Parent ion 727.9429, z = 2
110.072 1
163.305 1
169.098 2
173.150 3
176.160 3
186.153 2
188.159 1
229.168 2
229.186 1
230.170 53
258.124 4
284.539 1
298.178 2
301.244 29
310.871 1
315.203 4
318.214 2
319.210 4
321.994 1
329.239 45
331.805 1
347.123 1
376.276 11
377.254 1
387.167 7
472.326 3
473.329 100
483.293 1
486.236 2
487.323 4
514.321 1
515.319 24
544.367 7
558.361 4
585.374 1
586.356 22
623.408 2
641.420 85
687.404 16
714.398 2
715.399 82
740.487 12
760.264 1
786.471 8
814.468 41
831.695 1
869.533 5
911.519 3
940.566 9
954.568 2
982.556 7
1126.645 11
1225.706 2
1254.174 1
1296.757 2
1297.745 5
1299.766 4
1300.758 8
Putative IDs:
1. [TMT6plex]-VWAEVPAPK[TMT6plex]: near certain
Chemical formula: C64[13C]8H113N13[15N]2O16
Mass error: +0.9 ppm
Explained intensity: 90%
Bond coverage: 8 of 8
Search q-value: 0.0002
Taxon: Canis lupus
Ions assigned: int. PA (169.098), tag ion (230.170), int. WA (258.124), a1 (301.244), b1 (329.239), y1 (376.276), int. WAE (387.167), y2 (473.329), int. WAEV (486.236), a2 (487.323), b2 (515.319), y3 (544.367), a3 (558.361), b3 (586.356), y4-H2O (623.408), y4 (641.420), a4 (687.404), b4 (715.399), y5 (740.487), a5 (786.471), b5 (814.468), y6 (869.533), b6 (911.519), y7 (940.566), a7 (954.568), b7 (982.556), y8 (1126.645)

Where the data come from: Species sampled: Canis lupus familiaris. The sample: strain: MDCK-II. Proteins were subjected to digestion with trypsin. Measurements were performed with Orbitrap Fusion Lumos as the instrument.